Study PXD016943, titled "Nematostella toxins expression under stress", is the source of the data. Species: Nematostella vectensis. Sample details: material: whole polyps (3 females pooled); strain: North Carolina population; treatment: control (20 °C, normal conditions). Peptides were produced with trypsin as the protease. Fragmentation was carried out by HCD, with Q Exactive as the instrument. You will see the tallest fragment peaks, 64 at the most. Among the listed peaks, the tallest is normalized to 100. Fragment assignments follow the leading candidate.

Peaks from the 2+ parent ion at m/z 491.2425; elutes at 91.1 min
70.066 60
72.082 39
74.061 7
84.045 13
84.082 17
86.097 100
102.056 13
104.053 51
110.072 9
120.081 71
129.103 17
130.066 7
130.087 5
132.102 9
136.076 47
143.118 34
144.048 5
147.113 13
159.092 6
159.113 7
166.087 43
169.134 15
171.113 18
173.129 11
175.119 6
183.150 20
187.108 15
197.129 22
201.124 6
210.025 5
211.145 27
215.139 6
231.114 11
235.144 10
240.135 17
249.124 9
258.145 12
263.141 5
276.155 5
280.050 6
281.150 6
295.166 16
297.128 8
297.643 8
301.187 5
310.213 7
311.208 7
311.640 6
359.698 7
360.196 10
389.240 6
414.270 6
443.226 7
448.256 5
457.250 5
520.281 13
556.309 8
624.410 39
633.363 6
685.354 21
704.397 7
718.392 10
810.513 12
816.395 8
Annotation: {"Imm-E-H2O": 84.045, "Imm-K-NH3": 84.082, "Imm-L/I": 86.097, "Imm-E": 102.056, "Imm-M": 104.053, "Imm-F": 120.081, "y(1)": 166.087, "b(3)-NH3": 240.135, "y(2)": 297.128, "b(5)": 443.226, "b(6)": 556.309, "b(7)": 685.354, "b(8)": 816.395}
Call: KGADALEMF, 60%
Observed mass: 980.470 Da